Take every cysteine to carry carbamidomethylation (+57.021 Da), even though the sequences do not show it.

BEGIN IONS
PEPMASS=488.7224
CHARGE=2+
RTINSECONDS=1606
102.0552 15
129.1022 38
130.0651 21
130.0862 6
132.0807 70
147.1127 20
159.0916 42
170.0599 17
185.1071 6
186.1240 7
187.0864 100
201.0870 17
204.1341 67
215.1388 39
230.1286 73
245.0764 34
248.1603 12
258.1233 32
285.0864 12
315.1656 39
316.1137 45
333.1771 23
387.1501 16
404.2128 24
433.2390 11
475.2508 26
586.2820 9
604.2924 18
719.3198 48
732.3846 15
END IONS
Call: AWDEAAEGK
Certainty: 99%
Theoretical neutral mass: 975.4298 Da | Share of listed intensity explained: 66% | Cleavages seen: 7 of 8 | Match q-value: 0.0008 | Taxon: Synechococcus elongatus | Neutral mass: 975.430 Da | Peptide ends: one end was not made by the enzyme | Residues the ladder does not order: A1-W2
Marked peaks:
- 102.0552: immonium E
- 129.1022: y_1-H2O
- 130.0862: y_1-NH3
- 147.1127: y_1
- 159.0916: immonium W
- 186.1240: y_2-H2O
- 201.0870: int. EA
- 204.1341: y_2
- 230.1286: a_2
- 245.0764: int. DE
- 258.1233: b_2
- 315.1656: y_3-H2O
- 316.1137: int. DEA
- 333.1771: y_3
- 387.1501: int. DEAA
- 404.2128: y_4
- 475.2508: y_5
- 586.2820: y_6-H2O
- 604.2924: y_6
- 719.3198: y_7

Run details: The sample material stems from Synechococcus elongatus PCC 7942 = FACHB-805. Recorded for this sample: strain: PCC 7942; material: isolated thylakoid membranes; genotype: wild type; medium: BG11; treatment: growth light (40 µmol photons m-2 s-1); time: 14 days. The enzyme used for digestion was trypsin. The instrument in this experiment was Q Exactive.